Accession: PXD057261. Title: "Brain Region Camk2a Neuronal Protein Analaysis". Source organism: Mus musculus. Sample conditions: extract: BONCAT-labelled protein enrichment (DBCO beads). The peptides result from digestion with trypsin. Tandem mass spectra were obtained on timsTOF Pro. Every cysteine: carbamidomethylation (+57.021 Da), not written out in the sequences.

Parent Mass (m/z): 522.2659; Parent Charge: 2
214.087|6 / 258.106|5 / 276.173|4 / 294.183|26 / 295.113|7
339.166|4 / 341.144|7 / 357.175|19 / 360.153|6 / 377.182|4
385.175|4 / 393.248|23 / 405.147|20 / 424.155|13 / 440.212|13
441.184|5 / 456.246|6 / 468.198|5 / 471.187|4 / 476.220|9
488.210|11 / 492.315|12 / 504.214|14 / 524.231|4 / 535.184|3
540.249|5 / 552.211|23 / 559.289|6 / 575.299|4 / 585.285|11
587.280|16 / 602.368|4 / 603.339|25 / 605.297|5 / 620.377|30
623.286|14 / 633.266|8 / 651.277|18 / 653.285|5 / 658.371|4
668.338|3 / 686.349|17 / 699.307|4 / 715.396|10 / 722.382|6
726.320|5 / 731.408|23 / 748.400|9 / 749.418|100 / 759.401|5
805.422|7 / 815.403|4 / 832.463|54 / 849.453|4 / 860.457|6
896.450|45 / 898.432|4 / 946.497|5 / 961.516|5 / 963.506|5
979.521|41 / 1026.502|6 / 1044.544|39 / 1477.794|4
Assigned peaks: 294.183: y2, 393.248: y3, 492.315: y4, 620.377: y5, 749.418: y6, 896.450: y7, 295.113: b2, 424.155: b3, 552.211: b4, 651.277: b5, 603.339: y5-NH3, 731.408: y6-H2O, 440.212: y7-NH3++, 360.153: b3-CH4SO, 488.210: b4-CH4SO, 535.184: b4-NH3, 587.280: b5-CH4SO, 633.266: b5-H2O, 686.349: b6-CH4SO, 623.286: a5, 258.106: int(EQ), 339.166: int(EQV-H2O), 357.175: int(EQV), 456.246: int(EQVV), 504.214: int(M[Oxidation]EQV)
Best match: FM[Oxidation]EQVVFK
How sure: confident, 99%
Chemical formula: C49H74N10O13S
Monoisotopic mass: 1042.5158 Da
Error: +1.4 ppm
Share of listed intensity explained: 59%
Bond coverage: 6 of 7
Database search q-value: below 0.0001
Stretches of unproven order: F7-K8